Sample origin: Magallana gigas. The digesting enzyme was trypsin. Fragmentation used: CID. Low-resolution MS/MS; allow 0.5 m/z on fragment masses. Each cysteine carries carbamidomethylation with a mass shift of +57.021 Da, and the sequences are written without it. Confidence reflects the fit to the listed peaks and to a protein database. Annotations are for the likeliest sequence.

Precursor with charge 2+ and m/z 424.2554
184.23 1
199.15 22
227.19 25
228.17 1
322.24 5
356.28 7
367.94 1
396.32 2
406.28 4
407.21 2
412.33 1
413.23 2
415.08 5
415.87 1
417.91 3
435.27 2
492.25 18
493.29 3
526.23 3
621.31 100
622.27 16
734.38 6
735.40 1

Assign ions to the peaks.
322.24 [y2]; 435.27 [y3]; 492.25 [y4]; 621.31 [y5]; 734.38 [y6]; 227.19 [b2]; 356.28 [b3]; 413.23 [b4]; 526.23 [b5]; 199.15 [a2]; 493.29 [y4 iso1]; 622.27 [y5 iso1]; 735.40 [y6 iso1]

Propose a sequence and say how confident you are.
- ILEGIFR (very strong, 99%)

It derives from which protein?
GPI-anchor transamidase component GPAA1 (CGI_10007735, K1P7R7), residues 342 to 348; it is shared, with other genes numbering 1.

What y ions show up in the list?
y2, y3, y4, y5 and y6.